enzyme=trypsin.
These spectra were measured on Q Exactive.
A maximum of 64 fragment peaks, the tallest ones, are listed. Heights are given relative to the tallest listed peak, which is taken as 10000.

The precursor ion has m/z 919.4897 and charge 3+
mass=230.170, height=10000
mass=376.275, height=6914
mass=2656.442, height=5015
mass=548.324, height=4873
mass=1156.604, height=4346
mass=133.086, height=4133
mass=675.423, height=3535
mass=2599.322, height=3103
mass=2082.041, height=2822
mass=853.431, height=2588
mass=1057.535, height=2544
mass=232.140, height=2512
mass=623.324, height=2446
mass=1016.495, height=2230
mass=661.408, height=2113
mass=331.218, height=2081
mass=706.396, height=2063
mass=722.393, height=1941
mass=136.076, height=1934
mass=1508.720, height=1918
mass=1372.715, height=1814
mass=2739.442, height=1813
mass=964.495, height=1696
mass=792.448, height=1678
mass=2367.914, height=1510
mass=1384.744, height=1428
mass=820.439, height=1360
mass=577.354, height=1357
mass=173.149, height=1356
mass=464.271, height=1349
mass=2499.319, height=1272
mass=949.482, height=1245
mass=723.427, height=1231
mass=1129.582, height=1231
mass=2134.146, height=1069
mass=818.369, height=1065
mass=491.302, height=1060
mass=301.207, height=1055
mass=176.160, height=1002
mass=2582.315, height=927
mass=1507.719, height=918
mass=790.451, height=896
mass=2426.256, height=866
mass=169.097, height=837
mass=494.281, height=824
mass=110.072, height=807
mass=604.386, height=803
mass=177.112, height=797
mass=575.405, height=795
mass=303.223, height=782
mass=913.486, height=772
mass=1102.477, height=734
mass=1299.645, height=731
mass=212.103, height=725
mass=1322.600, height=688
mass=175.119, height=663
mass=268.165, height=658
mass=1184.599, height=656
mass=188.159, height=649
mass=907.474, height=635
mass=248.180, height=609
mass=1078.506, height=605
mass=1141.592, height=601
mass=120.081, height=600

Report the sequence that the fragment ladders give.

The precursor at m/z 919.4897 with charge 3+ has a neutral mass of 2755.447 Da.

y series, C-terminal residue first, counted from water plus a proton (19.018):
y1 376.275: +357.257 = K(+229.16)
y? 604.386: +228.111 = a mass that would fit D + L/I, or E + V, or M + P
y? 675.423: +71.037 = A
y? 790.451: +115.028 = D
y? 1372.715: +582.264 = an unassigned stretch
y? 2134.146: +761.431 = an unassigned stretch
y? 2426.256: +292.110 = a mass that would fit E + Y
Spacing between the final y ion and MH+: 330.20 = T with the terminal +229.16

b series, N-terminal end first, starting from the mass of a proton (1.007):
b1 331.218: +330.211 = T with the terminal +229.16
b2 494.281: +163.063 = Y
b3 623.324: +129.043 = E
b4 722.393: +99.069 = V
b5 853.431: +131.038 = M
b6 1016.495: +163.064 = Y
b7 1129.582: +113.087 = L/I
b9 1384.744: +255.162 = a mass that would fit R + V
b? 2082.041: +697.297 = an unassigned stretch
Spacing between the final b ion and MH+ minus water: 656.40 = an unassigned stretch

From these steps alone: (tmt)-TYEVMYL[255.162][582.264]DA[228.111]K(tmt). L stands for leucine or isoleucine, which have the same mass.

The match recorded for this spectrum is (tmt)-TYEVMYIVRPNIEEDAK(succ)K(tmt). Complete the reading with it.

255.162 Da is VR, whose residues add up to 255.170.
582.264 Da is PNIEE, whose residues add up to 582.265.
228.111 Da is K(succ), whose residues add up to 228.111.
The peptide's calculated mass is 2755.451 Da.

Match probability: 0.90
Annotation:
376.275  y_1
604.386  y_2
675.423  y_3
790.451  y_4
1372.715  y_9
2134.146  y_15
2426.256  y_17
331.218  b_1
494.281  b_2
623.324  b_3
722.393  b_4
853.431  b_5
1016.495  b_6
1129.582  b_7
1384.744  b_9
2082.041  b_15
303.223  a_1
913.486  parent-18(3+)
136.076  imm(Y)
230.170  cleaved tag